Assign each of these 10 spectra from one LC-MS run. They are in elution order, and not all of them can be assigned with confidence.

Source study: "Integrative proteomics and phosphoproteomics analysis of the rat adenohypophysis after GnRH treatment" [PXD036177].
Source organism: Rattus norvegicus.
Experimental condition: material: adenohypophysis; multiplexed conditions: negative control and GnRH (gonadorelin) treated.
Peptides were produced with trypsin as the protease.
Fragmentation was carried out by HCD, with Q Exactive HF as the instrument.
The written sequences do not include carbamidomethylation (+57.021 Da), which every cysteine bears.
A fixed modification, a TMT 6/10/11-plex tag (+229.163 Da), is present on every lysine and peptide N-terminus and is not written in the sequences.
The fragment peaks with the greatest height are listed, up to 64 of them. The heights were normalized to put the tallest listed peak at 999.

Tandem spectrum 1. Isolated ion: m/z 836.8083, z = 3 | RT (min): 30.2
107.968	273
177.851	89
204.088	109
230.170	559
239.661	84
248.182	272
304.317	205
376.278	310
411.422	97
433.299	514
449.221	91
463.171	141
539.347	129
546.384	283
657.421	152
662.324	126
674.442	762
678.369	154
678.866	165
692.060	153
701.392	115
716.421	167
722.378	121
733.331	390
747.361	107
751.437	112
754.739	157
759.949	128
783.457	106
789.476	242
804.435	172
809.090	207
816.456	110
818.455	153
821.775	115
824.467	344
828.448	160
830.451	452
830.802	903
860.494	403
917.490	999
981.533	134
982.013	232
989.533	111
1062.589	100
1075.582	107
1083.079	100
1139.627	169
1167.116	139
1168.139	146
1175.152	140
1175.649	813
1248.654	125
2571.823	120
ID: RKPLFCGNSEADQLGK via the M+1 peak
Conf.: 0.99
Could also be: none
Monoisotopic mass: 2506.3935 Da
Bond coverage: 8 of 15
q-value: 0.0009
Fragment matches: 917.49 (b12(2+)); 830.80 (p-17(3+)); 674.44 (y4); 230.17 (cleaved tag); 433.30 (y2); 860.49 (y6); 824.47 (b10(2+)); 376.28 (y1); 546.38 (y3); 789.48 (y5); 716.42 (b8(2+)); 657.42 (y4-17); 981.53 (b13(2+)); 759.95 (b9(2+)); 989.53 (y7)

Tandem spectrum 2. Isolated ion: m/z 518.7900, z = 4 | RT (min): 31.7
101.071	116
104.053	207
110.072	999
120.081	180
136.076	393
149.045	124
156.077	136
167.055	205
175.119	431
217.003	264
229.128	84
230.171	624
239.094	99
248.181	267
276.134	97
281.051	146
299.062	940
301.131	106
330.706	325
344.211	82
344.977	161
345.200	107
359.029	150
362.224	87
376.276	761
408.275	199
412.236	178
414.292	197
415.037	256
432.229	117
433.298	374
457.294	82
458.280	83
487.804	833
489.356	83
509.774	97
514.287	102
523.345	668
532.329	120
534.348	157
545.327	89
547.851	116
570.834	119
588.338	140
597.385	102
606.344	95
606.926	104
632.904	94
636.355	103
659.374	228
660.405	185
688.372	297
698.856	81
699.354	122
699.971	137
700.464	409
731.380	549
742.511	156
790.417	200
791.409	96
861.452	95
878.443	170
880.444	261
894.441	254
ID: AIMGN(deam)GKEDYTGK
Conf.: 0.95
Could also be: none
Monoisotopic mass: 2071.1228 Da
Precursor error: +3.9 ppm
Bond coverage: 6 of 12
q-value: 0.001
Fragment matches: 376.28 (y1); 230.17 (cleaved tag); 136.08 (imm Y); 433.30 (y2); 688.37 (b9(2+)); 104.05 (imm M); 414.29 (b2); 534.35 (y3); 514.29 (p-18(4+)); 545.33 (b3)

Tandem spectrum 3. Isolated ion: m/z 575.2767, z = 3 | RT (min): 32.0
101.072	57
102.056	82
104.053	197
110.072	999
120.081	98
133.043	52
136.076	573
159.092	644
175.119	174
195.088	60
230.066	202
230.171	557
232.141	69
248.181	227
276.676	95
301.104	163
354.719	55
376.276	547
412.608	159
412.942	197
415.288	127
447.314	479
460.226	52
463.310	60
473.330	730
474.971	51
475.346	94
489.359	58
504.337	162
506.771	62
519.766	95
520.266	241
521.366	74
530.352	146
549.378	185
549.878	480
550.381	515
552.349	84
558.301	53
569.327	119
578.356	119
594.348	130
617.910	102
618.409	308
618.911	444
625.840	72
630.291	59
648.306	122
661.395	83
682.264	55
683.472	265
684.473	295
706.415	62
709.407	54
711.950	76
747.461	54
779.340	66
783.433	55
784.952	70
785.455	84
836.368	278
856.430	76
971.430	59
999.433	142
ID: DN(deam)STMGYMM(ox)AK
Conf.: 0.55
Could also be: DN(deam)STMGYM(ox)MAK - 0.40
Fragment matches (best match): 136.08 (imm Y); 230.17 (cleaved tag); 376.28 (y1); 447.31 (y2); 836.37 (b6); 104.05 (imm M); 530.35 (y3-64); 999.43 (b7); 594.35 (y3); 648.31 (b4); 661.40 (y4-64); 779.34 (b5); 630.29 (b4-18); 460.23 (b2)

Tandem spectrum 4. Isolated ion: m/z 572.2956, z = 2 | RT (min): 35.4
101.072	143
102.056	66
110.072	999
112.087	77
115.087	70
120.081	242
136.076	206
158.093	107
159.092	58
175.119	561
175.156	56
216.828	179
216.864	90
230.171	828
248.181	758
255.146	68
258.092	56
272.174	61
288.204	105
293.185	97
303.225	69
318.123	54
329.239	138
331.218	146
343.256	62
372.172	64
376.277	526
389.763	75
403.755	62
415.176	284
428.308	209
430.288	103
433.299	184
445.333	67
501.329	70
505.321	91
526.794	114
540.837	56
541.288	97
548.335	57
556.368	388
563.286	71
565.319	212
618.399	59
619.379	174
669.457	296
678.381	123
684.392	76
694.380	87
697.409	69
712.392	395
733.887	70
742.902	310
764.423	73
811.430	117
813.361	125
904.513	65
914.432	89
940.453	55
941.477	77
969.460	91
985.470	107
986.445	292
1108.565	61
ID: TFSFPCR
Conf.: 0.90
Could also be: none
Monoisotopic mass: 1142.5746 Da
Precursor error: +1.8 ppm
Bond coverage: 4 of 6
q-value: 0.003
Specificity: one end was not made by the enzyme
Fragment matches: 230.17 (cleaved tag); 175.12 (y1); 712.39 (b4); 415.18 (y3-17); 120.08 (imm F); 565.32 (b3); 331.22 (b1); 813.36 (y6); 158.09 (y1-17); 969.46 (b6); 694.38 (b4-18); 941.48 (a6); 112.09 (imm R-17); 684.39 (a4); 563.29 (p-18(2+)); 303.23 (a1); 318.12 (y2-17)

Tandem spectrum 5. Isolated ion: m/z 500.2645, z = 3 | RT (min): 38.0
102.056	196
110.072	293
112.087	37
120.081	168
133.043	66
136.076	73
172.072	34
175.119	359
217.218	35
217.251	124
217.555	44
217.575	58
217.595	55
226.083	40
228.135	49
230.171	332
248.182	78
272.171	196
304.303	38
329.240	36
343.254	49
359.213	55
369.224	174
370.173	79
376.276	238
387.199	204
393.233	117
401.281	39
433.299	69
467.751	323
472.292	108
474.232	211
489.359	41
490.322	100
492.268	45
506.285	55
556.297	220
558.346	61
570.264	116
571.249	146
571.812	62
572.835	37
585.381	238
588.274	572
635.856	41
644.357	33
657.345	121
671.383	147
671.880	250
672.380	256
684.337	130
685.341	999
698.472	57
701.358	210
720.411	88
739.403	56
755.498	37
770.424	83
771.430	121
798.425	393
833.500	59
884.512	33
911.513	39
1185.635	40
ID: YYEILNSPDR
Conf.: 0.99
Could also be: none
Monoisotopic mass: 1497.7666 Da
Precursor error: +3.3 ppm
Bond coverage: 8 of 9
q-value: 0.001
Specificity: one end was not made by the enzyme
Fragment matches: 685.34 (b3); 588.27 (y5); 798.43 (b4); 175.12 (y1); 230.17 (cleaved tag); 556.30 (b2); 474.23 (y4); 701.36 (y6); 387.20 (y3); 102.06 (imm E); 571.25 (y5-17); 684.34 (y6-17); 657.35 (a3); 393.23 (b1); 570.26 (y5-18); 770.42 (a4); 370.17 (y3-17); 136.08 (imm Y); 228.14 (internal-LN); 911.51 (b5); 112.09 (imm R-17)

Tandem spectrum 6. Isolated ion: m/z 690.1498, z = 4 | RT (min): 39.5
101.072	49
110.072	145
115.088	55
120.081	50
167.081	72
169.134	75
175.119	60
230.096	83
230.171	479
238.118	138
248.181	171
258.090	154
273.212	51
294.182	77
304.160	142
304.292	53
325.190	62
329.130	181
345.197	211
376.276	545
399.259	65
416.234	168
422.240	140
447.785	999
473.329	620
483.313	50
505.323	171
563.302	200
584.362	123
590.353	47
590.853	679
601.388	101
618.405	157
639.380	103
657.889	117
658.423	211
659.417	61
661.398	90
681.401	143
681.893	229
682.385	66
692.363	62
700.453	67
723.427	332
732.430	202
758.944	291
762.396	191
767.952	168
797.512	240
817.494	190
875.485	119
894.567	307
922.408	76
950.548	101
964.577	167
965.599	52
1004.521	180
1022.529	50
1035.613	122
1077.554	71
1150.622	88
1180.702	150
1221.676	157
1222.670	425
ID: KTYITDPVSAPCAPPVQPK via the M+1 peak
Conf.: 0.99
Could also be: none
Monoisotopic mass: 2755.5551 Da
Bond coverage: 11 of 18
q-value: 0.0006
Fragment matches: 447.79 (y6(2+)); 590.85 (b6(2+)); 473.33 (y2); 376.28 (y1); 230.17 (cleaved tag); 723.43 (b9-18(2+)); 894.57 (y6); 758.94 (b10-18(2+)); 797.51 (y5); 732.43 (b9(2+)); 329.13 (internal-APC); 767.95 (b10(2+)); 258.09 (internal-PC); 1180.70 (b6); 422.24 (internal-PPVQ); 584.36 (y3-17); 639.38 (b7(2+)); 601.39 (y3); 230.10 (internal-PC-28); 294.18 (internal-PPV); 700.45 (y4); 399.26 (y5(2+)); 325.19 (internal-PVQ); 965.60 (y7); 101.07 (imm Q)

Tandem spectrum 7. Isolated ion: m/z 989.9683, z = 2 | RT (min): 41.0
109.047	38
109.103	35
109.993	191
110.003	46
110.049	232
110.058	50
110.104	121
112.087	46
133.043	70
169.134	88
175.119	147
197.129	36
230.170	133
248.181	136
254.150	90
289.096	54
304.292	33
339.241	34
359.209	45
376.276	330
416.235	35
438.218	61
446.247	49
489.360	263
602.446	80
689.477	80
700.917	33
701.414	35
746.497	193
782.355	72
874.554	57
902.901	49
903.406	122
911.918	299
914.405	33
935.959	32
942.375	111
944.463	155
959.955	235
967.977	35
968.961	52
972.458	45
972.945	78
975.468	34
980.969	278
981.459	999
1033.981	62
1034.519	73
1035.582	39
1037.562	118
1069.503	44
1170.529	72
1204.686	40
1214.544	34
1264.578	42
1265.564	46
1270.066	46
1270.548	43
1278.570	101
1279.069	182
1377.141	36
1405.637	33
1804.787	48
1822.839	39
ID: no confident match

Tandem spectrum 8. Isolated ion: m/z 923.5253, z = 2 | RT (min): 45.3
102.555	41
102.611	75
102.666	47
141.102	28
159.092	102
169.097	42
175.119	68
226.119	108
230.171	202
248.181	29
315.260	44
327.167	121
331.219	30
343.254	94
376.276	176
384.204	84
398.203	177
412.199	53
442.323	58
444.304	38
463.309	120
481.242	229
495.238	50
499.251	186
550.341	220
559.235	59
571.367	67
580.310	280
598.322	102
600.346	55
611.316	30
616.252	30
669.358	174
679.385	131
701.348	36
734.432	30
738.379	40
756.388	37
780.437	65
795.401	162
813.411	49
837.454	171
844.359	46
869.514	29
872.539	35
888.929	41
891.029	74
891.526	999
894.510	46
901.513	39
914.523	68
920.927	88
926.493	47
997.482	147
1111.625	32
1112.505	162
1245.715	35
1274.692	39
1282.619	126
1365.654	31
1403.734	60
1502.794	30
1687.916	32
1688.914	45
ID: LVEYGGGLVQPGASLR via the M+1 peak
Conf.: 0.70
Could also be: none
Fragment matches: 230.17 (cleaved tag); 343.25 (b1); 914.52 (p-17(2+)); 175.12 (y1); 571.37 (b3); 1403.73 (y14); 442.32 (b2); 600.35 (y6); 315.26 (a1); 1274.69 (y13); 1245.72 (b10); 1111.63 (y12); 1502.79 (y15); 734.43 (b4)

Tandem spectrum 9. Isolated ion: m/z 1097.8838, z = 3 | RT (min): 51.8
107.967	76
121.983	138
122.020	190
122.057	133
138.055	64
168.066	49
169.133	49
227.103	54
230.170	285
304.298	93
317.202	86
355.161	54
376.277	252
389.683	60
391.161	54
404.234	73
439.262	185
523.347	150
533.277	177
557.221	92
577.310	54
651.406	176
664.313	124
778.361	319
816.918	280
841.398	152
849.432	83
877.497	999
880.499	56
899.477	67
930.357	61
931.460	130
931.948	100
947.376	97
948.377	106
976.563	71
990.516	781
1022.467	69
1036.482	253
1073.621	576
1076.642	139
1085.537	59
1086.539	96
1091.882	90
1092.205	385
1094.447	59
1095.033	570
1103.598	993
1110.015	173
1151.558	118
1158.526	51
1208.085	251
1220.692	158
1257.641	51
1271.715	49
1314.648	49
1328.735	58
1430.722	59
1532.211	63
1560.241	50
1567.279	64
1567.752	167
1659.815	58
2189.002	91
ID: SSEMNVLIPTEGGDFNEFPVPEQFK + a sodium ion in place of a proton (+21.982 Da) (site open)
Conf.: 0.90
Could also be: none
Fragment matches: 877.50 (y5); 1103.60 (b8); 990.52 (b7); 1073.62 (y7); 1095.03 (y17(2+)); 1092.21 (p-17(3+)); 778.36 (b5); 230.17 (cleaved tag); 816.92 (y11(2+)); 376.28 (y1); 1208.09 (y19(2+)); 533.28 (b3); 651.41 (y3); 1220.69 (y8); 523.35 (y2); 931.46 (y14(2+)); 664.31 (b4); 1151.56 (y18(2+)); 557.22 (internal-PTEGGD); 2189.00 (y17); 1091.88 (p-18(3+)); 317.20 (b1); 404.23 (b2); 976.56 (y6); 1430.72 (b11); 1659.82 (b14); 227.10 (internal-PE); 355.16 (internal-PEQ); 1257.64 (y20(2+)); 1314.65 (y21(2+))

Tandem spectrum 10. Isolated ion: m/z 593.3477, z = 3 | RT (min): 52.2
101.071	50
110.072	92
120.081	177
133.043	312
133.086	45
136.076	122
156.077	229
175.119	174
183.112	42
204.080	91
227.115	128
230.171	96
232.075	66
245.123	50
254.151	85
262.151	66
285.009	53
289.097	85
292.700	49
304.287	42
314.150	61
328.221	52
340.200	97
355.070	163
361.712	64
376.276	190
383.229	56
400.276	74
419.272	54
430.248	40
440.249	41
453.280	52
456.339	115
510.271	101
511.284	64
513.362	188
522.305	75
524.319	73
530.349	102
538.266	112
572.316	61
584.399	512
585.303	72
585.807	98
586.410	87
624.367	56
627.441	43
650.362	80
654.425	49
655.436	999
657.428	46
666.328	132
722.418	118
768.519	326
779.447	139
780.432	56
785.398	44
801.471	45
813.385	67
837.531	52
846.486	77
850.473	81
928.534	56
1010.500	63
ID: GLIAAICAGPTALLAH
Conf.: 0.99
Could also be: none
Monoisotopic mass: 1777.0123 Da
Precursor error: +5.0 ppm
Bond coverage: 13 of 15
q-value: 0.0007
Specificity: one end was not made by the enzyme
Fragment matches: 655.44 (b5); 584.40 (b4); 768.52 (b6); 133.04 (imm C(cam)); 156.08 (y1); 513.36 (b3); 779.45 (y8); 227.12 (y2); 722.42 (y7); 340.20 (y3); 230.17 (cleaved tag); 110.07 (imm H); 204.08 (internal-CA-28); 289.10 (internal-CAG); 850.47 (y9); 400.28 (b2); 524.32 (y5); 232.08 (internal-CA); 361.71 (y7(2+)); 1010.50 (y10); 928.53 (b7); 383.23 (internal-PTAL); 453.28 (y4); 627.44 (a5)